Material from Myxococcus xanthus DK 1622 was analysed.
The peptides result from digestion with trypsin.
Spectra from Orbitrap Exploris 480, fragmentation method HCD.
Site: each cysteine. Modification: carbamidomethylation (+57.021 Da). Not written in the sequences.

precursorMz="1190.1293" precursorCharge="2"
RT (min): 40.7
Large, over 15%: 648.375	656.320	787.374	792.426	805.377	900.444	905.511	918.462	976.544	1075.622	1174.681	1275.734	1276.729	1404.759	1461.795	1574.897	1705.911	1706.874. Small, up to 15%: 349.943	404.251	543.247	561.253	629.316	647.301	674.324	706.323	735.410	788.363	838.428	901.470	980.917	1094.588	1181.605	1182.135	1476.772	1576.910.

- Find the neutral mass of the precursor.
  Neutral mass = 2 × (m/z − 1.00728) = 2378.244 Da.

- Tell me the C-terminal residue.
  Lysine, K.

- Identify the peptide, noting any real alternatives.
    LGTSSDLMIGETVVAIGSPFGLSK (confident, 99%)

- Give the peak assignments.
  y15 = 1461.795, y8 = 792.426, y16 = 1574.897, y10 = 976.544, y6 = 648.375, b8 = 805.377, y11 = 1075.622, y9 = 905.511, b8-H2O = 787.374, b9 = 918.462, y13 M+1 = 1276.729, y17 = 1705.911, b9-H2O = 900.444, b7-H2O = 656.320, y13 = 1275.734, y14 = 1404.759, y12 = 1174.681, b6 = 561.253, y7 = 735.410, parent-NH3++ = 1181.605, b6-H2O = 543.247, b7 = 674.324, y4 = 404.251

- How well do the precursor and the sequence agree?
  We calculate m/z 1190.1274, so the error is +1.6 ppm.

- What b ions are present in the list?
  b6, b7, b8 and b9.

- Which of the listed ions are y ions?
  y4, y6, y7, y8, y9, y10, y11, y12, y13, y14, y15, y16 and y17.

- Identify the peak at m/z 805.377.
  At m/z 805.377 the ion is b8, which denotes the first 8 residues (LGTSSDLM), charge 1+.